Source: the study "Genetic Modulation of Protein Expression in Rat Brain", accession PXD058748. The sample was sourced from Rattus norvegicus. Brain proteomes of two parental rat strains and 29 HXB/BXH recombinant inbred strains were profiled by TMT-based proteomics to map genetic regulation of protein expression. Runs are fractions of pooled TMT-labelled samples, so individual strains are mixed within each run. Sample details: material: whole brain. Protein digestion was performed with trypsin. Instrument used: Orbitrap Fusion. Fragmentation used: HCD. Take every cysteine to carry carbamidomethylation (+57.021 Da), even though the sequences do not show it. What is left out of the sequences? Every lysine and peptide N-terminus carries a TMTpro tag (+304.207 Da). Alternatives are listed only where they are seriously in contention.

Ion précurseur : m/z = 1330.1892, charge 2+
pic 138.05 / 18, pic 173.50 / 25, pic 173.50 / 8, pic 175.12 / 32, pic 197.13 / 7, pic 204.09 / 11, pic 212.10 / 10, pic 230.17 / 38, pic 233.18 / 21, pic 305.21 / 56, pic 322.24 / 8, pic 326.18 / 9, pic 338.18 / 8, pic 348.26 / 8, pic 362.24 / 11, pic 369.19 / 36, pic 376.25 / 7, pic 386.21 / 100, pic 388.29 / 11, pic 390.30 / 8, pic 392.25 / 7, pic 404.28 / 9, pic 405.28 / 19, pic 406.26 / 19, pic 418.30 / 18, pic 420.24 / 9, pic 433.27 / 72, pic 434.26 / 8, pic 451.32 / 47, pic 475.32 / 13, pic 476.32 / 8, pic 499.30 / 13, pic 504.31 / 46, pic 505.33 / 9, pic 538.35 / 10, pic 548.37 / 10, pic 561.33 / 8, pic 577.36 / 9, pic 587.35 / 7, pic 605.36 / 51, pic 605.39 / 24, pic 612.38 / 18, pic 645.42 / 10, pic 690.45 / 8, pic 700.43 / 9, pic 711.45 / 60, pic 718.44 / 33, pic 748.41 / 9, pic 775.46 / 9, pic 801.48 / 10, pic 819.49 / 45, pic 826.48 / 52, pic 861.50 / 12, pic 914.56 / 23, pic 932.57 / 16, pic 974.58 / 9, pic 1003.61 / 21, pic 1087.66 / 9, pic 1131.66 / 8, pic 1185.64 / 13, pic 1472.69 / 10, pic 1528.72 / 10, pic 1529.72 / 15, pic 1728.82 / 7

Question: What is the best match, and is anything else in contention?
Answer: QATLTLAQGPSCWDDVLIPNR
Posterior probability: 0.99
Runners-up: n/a

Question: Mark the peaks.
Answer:
- 175.12: y1
- 212.10: PN internal
- 305.21: tag ion
- 369.19: y3-NH3
- 386.21: y3
- 405.28: a1
- 433.27: b1
- 476.32: a2
- 499.30: y4
- 504.31: b2
- 577.36: a3
- 587.35: b3-H2O
- 605.36: b3
- 612.38: y5
- 690.45: a4
- 700.43: b4-H2O
- 711.45: y6
- 718.44: b4
- 801.48: b5-H2O
- 819.49: b5
- 826.48: y7
- 914.56: b6-H2O
- 932.57: b6
- 1003.61: b7
- 1131.66: b8
- 1528.72: y13
- 1529.72: y13+i

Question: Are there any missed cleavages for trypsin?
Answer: None were missed.